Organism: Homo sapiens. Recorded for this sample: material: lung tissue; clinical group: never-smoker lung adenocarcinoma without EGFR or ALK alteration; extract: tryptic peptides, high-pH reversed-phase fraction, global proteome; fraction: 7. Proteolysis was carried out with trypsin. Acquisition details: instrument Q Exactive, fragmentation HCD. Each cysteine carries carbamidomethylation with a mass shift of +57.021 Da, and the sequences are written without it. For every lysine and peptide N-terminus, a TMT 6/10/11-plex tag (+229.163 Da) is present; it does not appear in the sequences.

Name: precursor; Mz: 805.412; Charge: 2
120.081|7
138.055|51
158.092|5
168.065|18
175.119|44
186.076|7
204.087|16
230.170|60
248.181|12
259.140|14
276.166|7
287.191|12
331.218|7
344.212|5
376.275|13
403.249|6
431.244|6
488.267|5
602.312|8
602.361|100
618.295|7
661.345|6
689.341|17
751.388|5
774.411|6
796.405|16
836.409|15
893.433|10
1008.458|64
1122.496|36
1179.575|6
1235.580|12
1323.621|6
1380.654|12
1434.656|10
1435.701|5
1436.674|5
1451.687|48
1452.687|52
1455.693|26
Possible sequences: {"GGSGGGSFGDNLVTR": "99%"}
Modified residues: only the fixed ones; Calculated monoisotopic mass: 1608.8059 Da; Backbone bonds with an ion: 13 of 14; Protein match: Prelamin-A/C (LMNA, P02545); Protein positions: 630-644; Measured neutral mass: 1608.809 Da; Specificity: one end was not made by the enzyme
Fragment ions:
* 120.081 = Imm-F
* 158.092 = y(1)-NH3
* 175.119 = y(1)
* 230.170 = whole tag
* 259.140 = y(2)-NH3
* 276.166 = y(2)
* 287.191 = b(1)
* 344.212 = b(2)
* 403.249 = a(3)
* 431.244 = b(3)
* 488.267 = b(4)
* 602.312 = b(6)
* 602.361 = y(5)
* 661.345 = a(7)
* 689.341 = b(7)
* 774.411 = y(7)
* 796.405 = p-H2O++
* 836.409 = b(8)
* 893.433 = b(9)
* 1008.458 = b(10)
* 1122.496 = b(11)
* 1179.575 = y(12)
* 1235.580 = b(12)
* 1323.621 = y(14)
* 1435.701 = b(14)